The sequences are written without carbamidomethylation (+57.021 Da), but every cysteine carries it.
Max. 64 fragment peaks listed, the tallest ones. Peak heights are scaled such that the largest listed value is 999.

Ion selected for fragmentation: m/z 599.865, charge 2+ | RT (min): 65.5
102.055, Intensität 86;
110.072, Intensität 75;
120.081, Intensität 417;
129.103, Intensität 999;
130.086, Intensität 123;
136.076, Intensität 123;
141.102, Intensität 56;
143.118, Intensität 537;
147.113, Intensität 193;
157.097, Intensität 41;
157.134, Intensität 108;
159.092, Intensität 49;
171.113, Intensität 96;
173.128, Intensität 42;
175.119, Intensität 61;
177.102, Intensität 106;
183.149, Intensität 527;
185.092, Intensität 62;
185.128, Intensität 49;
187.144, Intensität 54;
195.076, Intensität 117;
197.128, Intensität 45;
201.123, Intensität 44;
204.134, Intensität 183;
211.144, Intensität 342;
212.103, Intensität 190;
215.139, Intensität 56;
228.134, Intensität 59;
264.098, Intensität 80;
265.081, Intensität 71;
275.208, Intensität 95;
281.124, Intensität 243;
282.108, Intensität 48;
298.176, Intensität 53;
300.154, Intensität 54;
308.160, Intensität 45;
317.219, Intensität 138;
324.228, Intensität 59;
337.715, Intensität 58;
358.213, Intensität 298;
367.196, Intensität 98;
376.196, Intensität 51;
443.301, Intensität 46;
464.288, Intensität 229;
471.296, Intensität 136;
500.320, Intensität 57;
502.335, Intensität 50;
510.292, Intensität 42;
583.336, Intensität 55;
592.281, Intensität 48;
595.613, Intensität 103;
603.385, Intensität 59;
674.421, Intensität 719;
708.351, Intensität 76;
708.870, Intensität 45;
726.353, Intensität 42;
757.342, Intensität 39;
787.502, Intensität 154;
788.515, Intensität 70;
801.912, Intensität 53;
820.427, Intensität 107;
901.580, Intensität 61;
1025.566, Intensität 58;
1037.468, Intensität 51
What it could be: {"NPSIIPIFIGK": "99%"}
Chemical formula: C58H95N13O14
Share of listed intensity explained: 51%
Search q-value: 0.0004
Source protein: ABC transporter, solute-binding protein (FUT82_12855, A0A0B7H1U7)
Neutral mass: 1197.715 Da
Stretches of unproven order: N1-P2, S3-I4, P6-I7
Fragment matches:
102.055, Intensität 86 none;
110.072, Intensität 75 none;
120.081, Intensität 417 imm. F;
129.103, Intensität 999 y1-H2O;
130.086, Intensität 123 y1-NH3;
136.076, Intensität 123 none;
141.102, Intensität 56 none;
143.118, Intensität 537 none;
147.113, Intensität 193 y1;
157.097, Intensität 41 none;
157.134, Intensität 108 none;
159.092, Intensität 49 none;
171.113, Intensität 96 none;
173.128, Intensität 42 none;
175.119, Intensität 61 none;
177.102, Intensität 106 none;
183.149, Intensität 527 none;
185.092, Intensität 62 none;
185.128, Intensität 49 none;
187.144, Intensität 54 none;
195.076, Intensität 117 b2-NH3;
197.128, Intensität 45 none;
201.123, Intensität 44 none;
204.134, Intensität 183 y2;
211.144, Intensität 342 none;
212.103, Intensität 190 b2;
215.139, Intensität 56 none;
228.134, Intensität 59 none;
264.098, Intensität 80 none;
265.081, Intensität 71 none;
275.208, Intensität 95 none;
281.124, Intensität 243 b3-H2O;
282.108, Intensität 48 b3-NH3;
298.176, Intensität 53 internal-PSI;
300.154, Intensität 54 none;
308.160, Intensität 45 none;
317.219, Intensität 138 y3;
324.228, Intensität 59 internal-IIP;
337.715, Intensität 58 y6^2+;
358.213, Intensität 298 internal-PIF;
367.196, Intensität 98 none;
376.196, Intensität 51 none;
443.301, Intensität 46 none;
464.288, Intensität 229 y4;
471.296, Intensität 136 internal-IPIF;
500.320, Intensität 57 none;
502.335, Intensität 50 none;
510.292, Intensität 42 none;
583.336, Intensität 55 none;
592.281, Intensität 48 none;
595.613, Intensität 103 none;
603.385, Intensität 59 none;
674.421, Intensität 719 y6;
708.351, Intensität 76 none;
708.870, Intensität 45 none;
726.353, Intensität 42 none;
757.342, Intensität 39 none;
787.502, Intensität 154 y7;
788.515, Intensität 70 none;
801.912, Intensität 53 none;
820.427, Intensität 107 none;
901.580, Intensität 61 none;
1025.566, Intensität 58 none;
1037.468, Intensität 51 none

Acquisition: Proteins were proteolysed with trypsin. MS used: Q Exactive.